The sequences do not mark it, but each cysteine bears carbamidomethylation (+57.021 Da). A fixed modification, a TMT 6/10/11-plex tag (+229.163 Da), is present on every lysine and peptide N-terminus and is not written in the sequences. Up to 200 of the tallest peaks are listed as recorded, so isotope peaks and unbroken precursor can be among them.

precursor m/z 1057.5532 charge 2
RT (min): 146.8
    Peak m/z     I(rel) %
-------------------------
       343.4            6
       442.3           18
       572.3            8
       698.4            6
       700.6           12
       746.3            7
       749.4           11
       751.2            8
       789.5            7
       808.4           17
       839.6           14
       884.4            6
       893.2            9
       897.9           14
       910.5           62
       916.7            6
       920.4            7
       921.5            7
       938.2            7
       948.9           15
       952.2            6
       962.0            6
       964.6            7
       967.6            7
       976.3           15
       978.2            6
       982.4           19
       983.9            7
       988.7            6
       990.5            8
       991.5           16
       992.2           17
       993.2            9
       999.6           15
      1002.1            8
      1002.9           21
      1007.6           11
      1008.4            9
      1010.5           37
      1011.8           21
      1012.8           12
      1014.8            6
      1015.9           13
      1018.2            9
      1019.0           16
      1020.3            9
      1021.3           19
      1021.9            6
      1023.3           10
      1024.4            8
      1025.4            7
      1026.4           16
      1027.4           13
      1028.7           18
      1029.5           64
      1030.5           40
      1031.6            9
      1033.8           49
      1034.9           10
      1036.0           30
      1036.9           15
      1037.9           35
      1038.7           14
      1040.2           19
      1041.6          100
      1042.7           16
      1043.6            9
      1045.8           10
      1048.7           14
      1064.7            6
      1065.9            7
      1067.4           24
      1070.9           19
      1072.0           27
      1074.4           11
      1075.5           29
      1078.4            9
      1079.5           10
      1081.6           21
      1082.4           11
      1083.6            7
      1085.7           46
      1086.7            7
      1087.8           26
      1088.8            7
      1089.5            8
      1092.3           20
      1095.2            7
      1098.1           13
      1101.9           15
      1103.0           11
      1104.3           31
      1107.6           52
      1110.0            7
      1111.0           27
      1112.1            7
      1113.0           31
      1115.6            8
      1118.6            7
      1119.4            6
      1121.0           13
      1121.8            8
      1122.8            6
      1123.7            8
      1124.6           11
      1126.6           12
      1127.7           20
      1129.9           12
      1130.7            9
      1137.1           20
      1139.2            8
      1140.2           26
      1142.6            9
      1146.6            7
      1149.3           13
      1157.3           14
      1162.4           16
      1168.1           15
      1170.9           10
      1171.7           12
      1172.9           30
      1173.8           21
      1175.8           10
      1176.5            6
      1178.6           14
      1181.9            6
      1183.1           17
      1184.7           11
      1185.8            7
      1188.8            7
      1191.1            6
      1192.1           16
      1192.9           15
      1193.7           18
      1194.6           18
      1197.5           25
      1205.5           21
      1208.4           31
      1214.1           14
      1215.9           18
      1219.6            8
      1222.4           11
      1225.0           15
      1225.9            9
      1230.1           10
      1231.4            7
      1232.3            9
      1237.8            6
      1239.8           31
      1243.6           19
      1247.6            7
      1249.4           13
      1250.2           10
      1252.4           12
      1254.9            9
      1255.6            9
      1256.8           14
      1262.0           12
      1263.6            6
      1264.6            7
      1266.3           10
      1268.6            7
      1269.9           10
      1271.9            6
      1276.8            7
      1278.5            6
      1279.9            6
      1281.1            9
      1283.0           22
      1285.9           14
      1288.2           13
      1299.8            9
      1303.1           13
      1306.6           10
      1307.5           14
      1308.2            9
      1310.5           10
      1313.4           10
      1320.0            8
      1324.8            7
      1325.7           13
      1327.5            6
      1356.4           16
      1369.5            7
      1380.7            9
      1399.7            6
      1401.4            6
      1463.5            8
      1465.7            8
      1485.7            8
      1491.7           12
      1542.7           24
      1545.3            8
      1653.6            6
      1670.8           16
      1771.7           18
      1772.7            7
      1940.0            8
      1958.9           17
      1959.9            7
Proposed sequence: LTQGCMLCLGQSTFLR, probable
Precursor error: +11.0 ppm
Matched intensity: 11%
Backbone bonds with an ion: 12 of 15
Protein: Pleckstrin homology-like domain family B member 1 (PHLDB1, Q86UU1)
Protein's organism: Homo sapiens
Fragment matches: y6 = 751.2, y7 +G = 808.4, y9 +CL = 1081.6, y10 +L = 1194.6, y11 +M = 1325.7, y12 +C = 1485.7, y13 +G = 1542.7, y14 +Q = 1670.8, y15 +T = 1771.7, b1 +L = 343.4, b3 +TQ = 572.3, b5 +GC = 789.5, b6 +M = 920.4, b7 +L = 1033.8, b8 +C = 1193.7, b9 +L = 1306.6, b11 +GQ = 1491.7, b15 = 1940.0, p-H2O++ = 1048.7, b7 M+1 = 1034.9, y9 M+1 = 1082.4, y15 M+1 = 1772.7

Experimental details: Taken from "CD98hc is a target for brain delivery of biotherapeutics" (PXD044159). The analysed material came from Homo sapiens. Digestion enzyme: trypsin. The mass spectrometer used was Orbitrap Fusion, with CID as the fragmentation method. The fragment scans are low resolution (about ±0.5 m/z).